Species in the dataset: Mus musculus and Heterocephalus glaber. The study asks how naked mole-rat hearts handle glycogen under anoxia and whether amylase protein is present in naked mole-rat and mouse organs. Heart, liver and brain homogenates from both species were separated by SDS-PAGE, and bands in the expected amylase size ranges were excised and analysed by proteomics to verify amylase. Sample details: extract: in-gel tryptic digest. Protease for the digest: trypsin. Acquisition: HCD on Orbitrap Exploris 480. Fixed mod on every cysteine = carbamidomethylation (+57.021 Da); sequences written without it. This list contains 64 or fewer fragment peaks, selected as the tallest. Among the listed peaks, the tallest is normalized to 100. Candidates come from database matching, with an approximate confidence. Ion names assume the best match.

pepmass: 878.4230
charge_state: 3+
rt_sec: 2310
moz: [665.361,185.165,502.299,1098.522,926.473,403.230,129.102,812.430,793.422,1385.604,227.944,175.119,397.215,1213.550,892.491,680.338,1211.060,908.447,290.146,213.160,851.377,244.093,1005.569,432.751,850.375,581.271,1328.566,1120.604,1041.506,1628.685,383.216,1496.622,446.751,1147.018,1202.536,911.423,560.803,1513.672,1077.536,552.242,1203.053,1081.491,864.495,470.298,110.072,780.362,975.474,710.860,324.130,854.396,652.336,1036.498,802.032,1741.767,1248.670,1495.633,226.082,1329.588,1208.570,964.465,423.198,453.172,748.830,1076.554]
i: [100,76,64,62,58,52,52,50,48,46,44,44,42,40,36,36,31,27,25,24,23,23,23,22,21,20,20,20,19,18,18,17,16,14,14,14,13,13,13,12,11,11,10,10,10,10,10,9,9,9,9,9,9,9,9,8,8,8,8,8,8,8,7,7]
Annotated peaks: 175.119: y(1), 290.146: y(2), 403.230: y(3), 502.299: y(4), 665.361: y(5), 812.430: y(6), 926.473: y(7), 1041.506: y(8), 1098.522: y(9), 1213.550: y(10), 1328.566: y(11), 1385.604: y(12), 1513.672: y(13), 1628.685: y(14), 1741.767: y(15), 1147.018: y(20)++, 1211.060: y(21)++, 213.160: b(2), 470.298: b(4), 793.422: b(7), 397.215: b(7)++, 892.491: b(8), 446.751: b(8)++, 1005.569: b(9), 1120.604: b(10), 560.803: b(10)++, 1248.670: b(11), 710.860: b(13)++, 854.396: b(16)++, 911.423: b(17)++, 1081.491: y(9)-NH3, 1495.633: y(13)-H2O, 1496.622: y(13)-NH3, 748.830: y(13)-NH3++, 1202.536: y(21)-NH3++, 185.165: a(2), 864.495: a(8), 244.093: internal-DQ, 324.130: internal-GEH, 423.198: internal-GEHV, 453.172: internal-EGEH, 110.072: Imm-H
First choice: LVKEGEHVIDQGDDGDNFYVIDR (high)
PTMs: none
Chemical formula: C114H173N31O41
Mass error: +2.5 ppm
Cleavages seen: 19 of 22
Order taken from the database: L1-V2, G5-H7